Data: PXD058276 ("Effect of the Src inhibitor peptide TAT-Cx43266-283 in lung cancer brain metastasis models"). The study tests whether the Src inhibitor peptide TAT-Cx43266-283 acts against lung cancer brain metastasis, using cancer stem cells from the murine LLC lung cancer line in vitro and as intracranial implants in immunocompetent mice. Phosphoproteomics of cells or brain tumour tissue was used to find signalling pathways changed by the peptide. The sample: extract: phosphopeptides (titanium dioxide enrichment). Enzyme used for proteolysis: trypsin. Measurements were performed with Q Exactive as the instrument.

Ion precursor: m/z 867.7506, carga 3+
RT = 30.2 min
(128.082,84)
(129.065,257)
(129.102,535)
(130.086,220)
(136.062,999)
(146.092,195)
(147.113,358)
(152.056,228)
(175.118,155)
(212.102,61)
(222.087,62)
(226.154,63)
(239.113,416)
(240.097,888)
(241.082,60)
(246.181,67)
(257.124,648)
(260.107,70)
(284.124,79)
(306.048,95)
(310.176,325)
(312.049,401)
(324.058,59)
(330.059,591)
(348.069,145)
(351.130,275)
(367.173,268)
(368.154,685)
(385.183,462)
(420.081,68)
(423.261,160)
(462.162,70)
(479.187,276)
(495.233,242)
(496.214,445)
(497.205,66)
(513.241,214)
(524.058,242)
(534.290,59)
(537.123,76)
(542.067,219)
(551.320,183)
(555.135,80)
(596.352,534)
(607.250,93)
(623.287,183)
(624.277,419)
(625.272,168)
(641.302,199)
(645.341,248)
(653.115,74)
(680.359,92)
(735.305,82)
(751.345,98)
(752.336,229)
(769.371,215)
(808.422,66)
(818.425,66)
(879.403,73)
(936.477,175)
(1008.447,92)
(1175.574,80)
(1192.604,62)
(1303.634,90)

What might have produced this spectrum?
QQQQQQQQQQQQQQQEQLYK
Probability correct: 99%
Also possible: none found

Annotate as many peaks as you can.
129.102 (y1-H2O+) | 130.086 (y1-NH3+) | 147.113 (y1+) | 239.113 (b2-H2O+) | 240.097 (b2-NH3+) | 257.124 (b2+) | 310.176 (y2+) | 367.173 (b3-H2O+) | 368.154 (b3-NH3+) | 385.183 (b3+) | 423.261 (y3+) | 495.233 (b4-H2O+) | 496.214 (b4-NH3+) | 513.241 (b4+) | 534.290 (y4-NH3+) | 551.320 (y4+) | 623.287 (b5-H2O+) | 624.277 (b5-NH3+) | 641.302 (b5+) | 680.359 (y5+) | 751.345 (b6-H2O+) | 752.336 (b6-NH3+) | 808.422 (y6+) | 879.403 (b7-H2O+) | 936.477 (y7+) | 1008.447 (b8-NH3+) | 1175.574 (y9-NH3+) | 1192.604 (y9+) | 1303.634 (y10-NH3+)

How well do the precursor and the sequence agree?
Theoretical m/z = 867.7515, thus error = -1.1 ppm.

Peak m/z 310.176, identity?
mz=310.176; ion=y2+; description=the last 2 residues (YK), charge 1+

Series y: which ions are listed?
y1, y2, y3, y4, y5, y6, y7 and y9.